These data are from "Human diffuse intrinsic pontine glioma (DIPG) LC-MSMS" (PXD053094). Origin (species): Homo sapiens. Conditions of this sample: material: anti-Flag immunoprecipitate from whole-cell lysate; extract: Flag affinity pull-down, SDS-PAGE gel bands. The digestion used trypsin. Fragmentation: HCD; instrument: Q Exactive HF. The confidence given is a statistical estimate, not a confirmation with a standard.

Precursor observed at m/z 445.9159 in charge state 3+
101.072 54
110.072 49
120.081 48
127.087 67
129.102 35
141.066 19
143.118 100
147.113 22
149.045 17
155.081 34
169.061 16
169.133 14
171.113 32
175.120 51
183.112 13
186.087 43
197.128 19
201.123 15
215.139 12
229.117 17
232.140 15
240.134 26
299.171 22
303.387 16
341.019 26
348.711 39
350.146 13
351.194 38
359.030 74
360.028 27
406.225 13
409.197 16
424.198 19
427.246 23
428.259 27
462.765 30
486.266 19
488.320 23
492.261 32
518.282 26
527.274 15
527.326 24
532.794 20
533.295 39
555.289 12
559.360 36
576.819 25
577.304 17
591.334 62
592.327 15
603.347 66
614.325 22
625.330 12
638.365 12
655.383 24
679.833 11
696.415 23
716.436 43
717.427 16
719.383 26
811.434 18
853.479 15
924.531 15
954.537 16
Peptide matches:
* GPVQTHISEVIR, probability 99%
Modified residues: none
Chemical formula: C58H98N18O18
Calculated monoisotopic mass: 1334.7306 Da
Mass error: -3.6 ppm
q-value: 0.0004
Protein match: Serine/threonine-protein phosphatase 6 regulatory subunit 2 (PPP6R2, O75170)
Protein positions: 494-505
Neutral mass: 1334.726 Da
Residues whose order the peaks leave open: G1-P2, V3-Q4, S8-I11
Peaks accounted for:
101.072 54 imm(Q)
110.072 49 imm(H)
120.081 48 none
127.087 67 a2
129.102 35 none
141.066 19 none
143.118 100 none
147.113 22 none
149.045 17 none
155.081 34 b2
169.061 16 none
169.133 14 none
171.113 32 none
175.120 51 y1
183.112 13 none
186.087 43 none
197.128 19 none
201.123 15 none
215.139 12 none
229.117 17 none
232.140 15 none
240.134 26 none
299.171 22 none
303.387 16 none
341.019 26 none
348.711 39 none
350.146 13 none
351.194 38 none
359.030 74 none
360.028 27 none
406.225 13 none
409.197 16 none
424.198 19 none
427.246 23 y7^2
428.259 27 none
462.765 30 none
486.266 19 none
488.320 23 none
492.261 32 none
518.282 26 none
527.274 15 none
527.326 24 none
532.794 20 y9-18^2
533.295 39 y9-17^2
555.289 12 none
559.360 36 none
576.819 25 none
577.304 17 none
591.334 62 y10^2
592.327 15 none
603.347 66 y5
614.325 22 none
625.330 12 none
638.365 12 none
655.383 24 none
679.833 11 none
696.415 23 none
716.436 43 y6
717.427 16 none
719.383 26 none
811.434 18 none
853.479 15 y7
924.531 15 none
954.537 16 y8